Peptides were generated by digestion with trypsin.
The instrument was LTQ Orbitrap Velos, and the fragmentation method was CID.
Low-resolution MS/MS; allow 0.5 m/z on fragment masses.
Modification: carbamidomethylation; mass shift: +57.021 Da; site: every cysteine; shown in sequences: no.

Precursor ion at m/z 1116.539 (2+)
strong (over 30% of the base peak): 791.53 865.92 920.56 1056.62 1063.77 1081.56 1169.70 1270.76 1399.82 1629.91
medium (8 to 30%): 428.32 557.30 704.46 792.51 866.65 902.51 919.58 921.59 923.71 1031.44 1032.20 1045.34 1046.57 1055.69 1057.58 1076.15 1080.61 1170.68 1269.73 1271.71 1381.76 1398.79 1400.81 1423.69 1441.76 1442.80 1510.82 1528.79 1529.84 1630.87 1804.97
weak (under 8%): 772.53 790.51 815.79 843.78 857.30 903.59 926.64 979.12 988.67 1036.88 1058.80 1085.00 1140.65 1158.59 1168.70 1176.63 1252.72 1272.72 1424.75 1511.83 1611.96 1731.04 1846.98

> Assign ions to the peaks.
428.32 = y4 | 557.30 = y5 +E | 791.53 = y7 +SF | 920.56 = y8 +E | 1056.62 = y9 +K[+8.0142] | 1169.70 = y10 +L | 1270.76 = y11 +T | 1399.82 = y12 +E | 1629.91 = y14 +TE | 1731.04 = y15 +T | 865.92 = y15++ | 923.71 = y16++ +D | 1031.44 = y18++ +SE | 1176.63 = b11 | 1441.76 = b13 +K[+8.0142]E | 1804.97 = b16 +SFE | 902.51 = y8-H2O | 1252.72 = y11-H2O | 1381.76 = y12-H2O | 1611.96 = y14-H2O | 979.12 = y17-H2O++ | 1158.59 = b11-H2O | 1423.69 = b13-H2O | 704.46 = y6 or b7 | 1510.82 = b14-H2O or y13-H2O | 1528.79 = y13 or b14 | 792.51 = y7 isotope | 903.59 = y8-H2O isotope | 921.59 = y8 isotope | 1057.58 = y9 isotope | 1170.68 = y10 isotope | 1271.71 = y11 isotope | 1400.81 = y12 isotope | 1442.80 = b13 isotope | 1630.87 = y14 isotope

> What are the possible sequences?
1) GLSEDTTEETLK[+8.0142]ESFEGSVR[+10.0083] (confidence 0.99)

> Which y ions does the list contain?
y4, y5, y7, y8, y9, y10, y11, y12, y14, y15, y16 and y18.

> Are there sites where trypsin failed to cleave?
No.

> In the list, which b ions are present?
b11, b13 and b16.

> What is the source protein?
Nucleolin (Ncl, P09405), residues 575 to 594.